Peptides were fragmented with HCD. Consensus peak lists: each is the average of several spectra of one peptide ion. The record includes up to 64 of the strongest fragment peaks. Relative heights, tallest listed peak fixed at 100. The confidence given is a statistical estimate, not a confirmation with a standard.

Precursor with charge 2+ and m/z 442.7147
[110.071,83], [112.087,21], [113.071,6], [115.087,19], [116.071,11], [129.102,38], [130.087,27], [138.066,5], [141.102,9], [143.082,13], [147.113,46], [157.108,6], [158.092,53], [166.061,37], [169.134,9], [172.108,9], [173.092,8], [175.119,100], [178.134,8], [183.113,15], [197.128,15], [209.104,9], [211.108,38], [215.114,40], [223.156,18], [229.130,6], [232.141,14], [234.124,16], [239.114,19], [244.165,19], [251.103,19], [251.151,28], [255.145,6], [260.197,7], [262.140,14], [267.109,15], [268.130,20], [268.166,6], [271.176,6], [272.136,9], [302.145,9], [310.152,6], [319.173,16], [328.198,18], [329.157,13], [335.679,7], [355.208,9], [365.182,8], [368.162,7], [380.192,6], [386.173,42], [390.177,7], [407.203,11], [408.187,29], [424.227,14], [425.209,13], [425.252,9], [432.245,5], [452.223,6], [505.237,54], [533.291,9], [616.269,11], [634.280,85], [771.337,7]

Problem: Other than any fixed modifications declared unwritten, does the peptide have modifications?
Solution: No modifications to list.

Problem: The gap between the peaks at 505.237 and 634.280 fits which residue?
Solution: The two peaks differ by 129.043; this matches glutamate (E), residue mass 129.043.

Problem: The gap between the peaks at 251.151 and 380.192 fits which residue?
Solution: The interval measures 129.041 and matches glutamate (E), residue mass 129.043.

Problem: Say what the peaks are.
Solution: {"H immonium": 110.071, "R-NH3 immonium": 112.087, "y1-H2O": 157.108, "y1-NH3": 158.092, "y1": 175.119, "y2-NH3": 215.114, "a2": 223.156, "y2": 232.141, "internal HE-CO": 239.114, "b2": 251.151, "internal HE": 267.109, "y3-NH3": 302.145, "y3": 319.173, "b3": 380.192, "y7++": 386.173, "y5": 505.237, "y6-H2O": 616.269, "y6": 634.280, "y7": 771.337}

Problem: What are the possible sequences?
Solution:
- IHEGESGR (confidence 99%)